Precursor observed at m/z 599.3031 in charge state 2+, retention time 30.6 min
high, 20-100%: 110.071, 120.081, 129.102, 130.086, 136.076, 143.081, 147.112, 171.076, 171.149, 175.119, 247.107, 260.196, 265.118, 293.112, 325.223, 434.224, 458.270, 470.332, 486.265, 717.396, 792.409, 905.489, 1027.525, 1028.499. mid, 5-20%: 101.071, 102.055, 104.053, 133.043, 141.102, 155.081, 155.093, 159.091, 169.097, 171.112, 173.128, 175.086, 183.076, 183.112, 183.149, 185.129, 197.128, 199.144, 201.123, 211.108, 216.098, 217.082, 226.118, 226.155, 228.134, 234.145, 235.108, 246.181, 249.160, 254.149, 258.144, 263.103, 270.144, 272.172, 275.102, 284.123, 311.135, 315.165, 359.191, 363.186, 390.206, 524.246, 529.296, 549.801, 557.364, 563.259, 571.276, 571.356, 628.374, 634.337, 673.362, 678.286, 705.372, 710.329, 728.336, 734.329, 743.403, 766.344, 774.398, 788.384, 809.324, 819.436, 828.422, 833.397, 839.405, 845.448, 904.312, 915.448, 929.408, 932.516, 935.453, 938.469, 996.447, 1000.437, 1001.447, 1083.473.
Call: EYLSATVASEK (0.99)
PTMs: none
Elemental formula: C52H84N12O20
Calculated mass: 1196.5925 Da
Error: -0.7 ppm
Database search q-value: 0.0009
Protein match: Glutamyl aminopeptidase-like (LOC116299876, A0A6P8IDN8)
Neutral mass: 1196.592 Da
Residues the ladder does not order: E1-Y2, T6-V7, S9-E10
Identified fragments: 136.076 = immonium Y, 129.102 = y1-H2O, 147.112 = y1, 792.409 = y8, 265.118 = a2, 130.086 = y1-NH3, 434.224 = y4, 905.489 = y9, 293.112 = b2, 705.372 = y7, 363.186 = y3, 634.337 = y6, 774.398 = y8-H2O, 359.191 = int(SATV), 102.055 = a1, 258.144 = y2-H2O, 275.102 = b2-H2O

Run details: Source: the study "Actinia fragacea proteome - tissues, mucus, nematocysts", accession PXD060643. The sample was sourced from Actinia fragacea. Sample conditions: material: nematocysts; extract: SDT buffer protein extract, trypsin digest. Digestion of the proteins employed trypsin. Source instrument: Q Exactive HF.